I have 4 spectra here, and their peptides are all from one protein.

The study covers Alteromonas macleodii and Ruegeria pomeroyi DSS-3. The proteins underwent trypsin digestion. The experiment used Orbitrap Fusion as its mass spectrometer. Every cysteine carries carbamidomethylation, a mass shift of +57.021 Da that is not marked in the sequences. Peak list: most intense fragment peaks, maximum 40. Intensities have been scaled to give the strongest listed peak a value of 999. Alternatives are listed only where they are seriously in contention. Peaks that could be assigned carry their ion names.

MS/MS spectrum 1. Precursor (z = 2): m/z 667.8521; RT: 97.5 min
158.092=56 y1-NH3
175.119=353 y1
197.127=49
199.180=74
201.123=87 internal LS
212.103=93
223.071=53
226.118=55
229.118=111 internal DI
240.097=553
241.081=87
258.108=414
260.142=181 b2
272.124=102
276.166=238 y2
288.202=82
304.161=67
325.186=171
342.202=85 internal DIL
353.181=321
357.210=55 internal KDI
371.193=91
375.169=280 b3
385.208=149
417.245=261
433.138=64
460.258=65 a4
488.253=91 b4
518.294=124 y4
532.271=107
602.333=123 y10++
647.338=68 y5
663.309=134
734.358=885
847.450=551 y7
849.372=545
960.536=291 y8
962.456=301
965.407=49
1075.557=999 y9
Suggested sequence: MKDILSELETR
Confidence: 99%
Looks chimeric with: EQLLDAMDIER [z=2] - b2 258.108 | y2 304.161 | b3 371.193 | y3 417.245 | y4 532.271 | y5 663.309 | y7 849.372 | y8 962.456

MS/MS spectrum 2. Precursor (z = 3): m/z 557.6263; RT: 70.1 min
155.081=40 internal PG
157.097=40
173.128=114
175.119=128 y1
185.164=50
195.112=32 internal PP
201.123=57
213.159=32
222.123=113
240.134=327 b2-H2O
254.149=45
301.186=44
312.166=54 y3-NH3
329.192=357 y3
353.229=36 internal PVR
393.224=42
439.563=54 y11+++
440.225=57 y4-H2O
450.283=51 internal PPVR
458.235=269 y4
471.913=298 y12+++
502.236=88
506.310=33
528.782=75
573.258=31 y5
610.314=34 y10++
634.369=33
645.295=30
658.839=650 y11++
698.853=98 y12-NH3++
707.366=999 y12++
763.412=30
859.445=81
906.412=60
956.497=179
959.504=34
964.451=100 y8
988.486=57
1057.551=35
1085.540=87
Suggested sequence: EKPPVRPFFDEPGR
Confidence: 99%

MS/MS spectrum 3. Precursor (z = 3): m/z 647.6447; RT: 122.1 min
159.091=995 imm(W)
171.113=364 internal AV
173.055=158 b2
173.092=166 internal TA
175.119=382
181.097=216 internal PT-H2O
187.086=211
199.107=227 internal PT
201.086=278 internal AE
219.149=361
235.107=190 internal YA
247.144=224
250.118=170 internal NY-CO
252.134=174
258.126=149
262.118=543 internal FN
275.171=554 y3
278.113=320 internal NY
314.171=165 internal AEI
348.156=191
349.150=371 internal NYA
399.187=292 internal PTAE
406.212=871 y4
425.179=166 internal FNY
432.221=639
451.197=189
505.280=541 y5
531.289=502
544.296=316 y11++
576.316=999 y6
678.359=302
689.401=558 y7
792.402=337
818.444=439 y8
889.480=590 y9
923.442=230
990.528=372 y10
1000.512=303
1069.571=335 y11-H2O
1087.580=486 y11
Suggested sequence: GDFNYAWPTAEIAVMGAK
Confidence: 99%

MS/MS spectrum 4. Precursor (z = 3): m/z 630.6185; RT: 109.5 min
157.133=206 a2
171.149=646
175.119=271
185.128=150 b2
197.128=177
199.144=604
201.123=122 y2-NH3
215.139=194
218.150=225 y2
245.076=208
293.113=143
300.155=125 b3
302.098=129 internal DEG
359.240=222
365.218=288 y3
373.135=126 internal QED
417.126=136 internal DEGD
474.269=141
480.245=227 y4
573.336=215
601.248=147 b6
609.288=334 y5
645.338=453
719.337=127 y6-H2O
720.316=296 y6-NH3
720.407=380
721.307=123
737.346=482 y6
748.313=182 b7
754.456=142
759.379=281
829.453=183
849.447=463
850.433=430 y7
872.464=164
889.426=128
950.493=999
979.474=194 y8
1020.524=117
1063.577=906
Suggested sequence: IADEGDFYEIQEDFAK
Confidence: 99%
Looks chimeric with: VVITEFVDIAR [z=2] - y1 175.119 | b2 199.144 | y3 359.240 | y4 474.269 | y5 573.336 | y6 720.407 | y7 849.447 | y8 950.493 | y9 1063.577

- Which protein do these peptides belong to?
  Propionyl-CoA carboxylase beta chain (pccB, Q5LUG0, Ruegeria pomeroyi).

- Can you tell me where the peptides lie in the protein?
  MKDILSELETR (1-11), EKPPVRPFFDEPGR (251-264), IADEGDFYEIQEDFAK (290-305), GDFNYAWPTAEIAVMGAK (416-433).

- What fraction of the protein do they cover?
  59/510 residues (12%).